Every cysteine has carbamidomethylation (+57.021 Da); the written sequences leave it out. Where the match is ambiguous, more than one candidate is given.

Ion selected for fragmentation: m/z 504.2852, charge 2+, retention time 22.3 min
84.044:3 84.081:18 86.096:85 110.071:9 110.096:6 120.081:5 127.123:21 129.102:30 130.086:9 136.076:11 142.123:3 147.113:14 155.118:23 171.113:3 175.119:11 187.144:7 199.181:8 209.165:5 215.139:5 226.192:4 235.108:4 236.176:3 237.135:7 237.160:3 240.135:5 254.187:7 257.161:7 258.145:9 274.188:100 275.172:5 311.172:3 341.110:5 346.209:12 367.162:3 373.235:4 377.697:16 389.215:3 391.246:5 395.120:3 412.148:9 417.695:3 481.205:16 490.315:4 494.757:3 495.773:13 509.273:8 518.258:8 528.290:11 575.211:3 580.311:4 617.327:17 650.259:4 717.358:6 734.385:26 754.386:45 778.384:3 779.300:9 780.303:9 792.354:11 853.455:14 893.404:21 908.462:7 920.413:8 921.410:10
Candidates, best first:
- (+26)-KVHVEDVR [probable, 90%]
Modifications: an acetaldehyde adduct on the N-terminus
Calculated monoisotopic mass: 1006.5560 Da
Explained intensity: 52%
Bonds covered: 7 of 7
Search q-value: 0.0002
Measured neutral mass: 1006.556 Da
Order not shown by the fragments: none
What each peak is: {"y1+": 175.119, "y2+": 274.188, "y3+": 389.215, "y4+": 518.258, "y5+": 617.327, "y6+": 754.386, "y6++": 377.697, "y7+": 853.455, "b1+": 155.118, "b2+": 254.187, "b3+": 391.246, "b4+": 490.315, "b6+": 734.385, "y2-NH3+": 257.161, "b2-H2O+": 236.176, "b2-NH3+": 237.160, "b3-H2O+": 373.235, "b6-NH3+": 717.358, "a1+": 127.123, "a2+": 226.192, "precursor-NH3++": 495.773, "internal-VH": 237.135, "internal-HVED": 481.205, "imm. E-H2O": 84.044, "imm. K-NH3": 84.081, "imm. H": 110.071}

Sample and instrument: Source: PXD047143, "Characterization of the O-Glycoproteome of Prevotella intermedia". The material is from Prevotella intermedia ATCC 25611 = DSM 20706. Conditions of this sample: strain: ATCC 25611. Protein digestion was performed with trypsin. For these measurements the instrument was Orbitrap Fusion Lumos.